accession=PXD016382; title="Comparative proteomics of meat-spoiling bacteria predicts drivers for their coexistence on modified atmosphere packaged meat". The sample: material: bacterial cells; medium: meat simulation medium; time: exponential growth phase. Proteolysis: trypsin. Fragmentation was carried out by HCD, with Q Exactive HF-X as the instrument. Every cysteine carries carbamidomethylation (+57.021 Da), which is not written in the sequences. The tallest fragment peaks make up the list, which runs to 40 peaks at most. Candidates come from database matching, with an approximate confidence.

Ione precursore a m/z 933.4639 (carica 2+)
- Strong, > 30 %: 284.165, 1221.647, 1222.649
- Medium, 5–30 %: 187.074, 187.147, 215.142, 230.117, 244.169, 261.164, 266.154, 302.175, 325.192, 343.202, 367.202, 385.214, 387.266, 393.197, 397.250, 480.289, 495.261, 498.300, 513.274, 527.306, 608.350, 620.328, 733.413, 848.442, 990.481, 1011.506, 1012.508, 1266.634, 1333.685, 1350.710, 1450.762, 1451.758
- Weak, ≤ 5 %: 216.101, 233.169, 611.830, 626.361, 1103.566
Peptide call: GEVSQVYLNFSDPWPK
ID confidence: 0.90
PTMs: none
Elemental formula: C87H124N20O26
Precursor mass error: +7.3 ppm
Share of listed intensity explained: 11%
Backbone bonds with an ion: 6 of 15
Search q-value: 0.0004
Observed mass: 1864.913 Da
Stretches of unproven order: G1-E2, V3-V6, N9-D12, P13-W14, P15-K16
Peaks accounted for:
* 527.31 = y4
* 244.17 = y2
* 1266.63 = y10
* 990.48 = y8
* 187.07 = b2
* 1103.57 = y9
Likely also present: LSTITQPLYDIGAVSMR, 2+, precursor 933.01. Ions: b3 302.18, y3 393.20, y6 620.33, y7 733.41, y8 848.44, y9 1011.51, y11 1221.65, y13 1450.76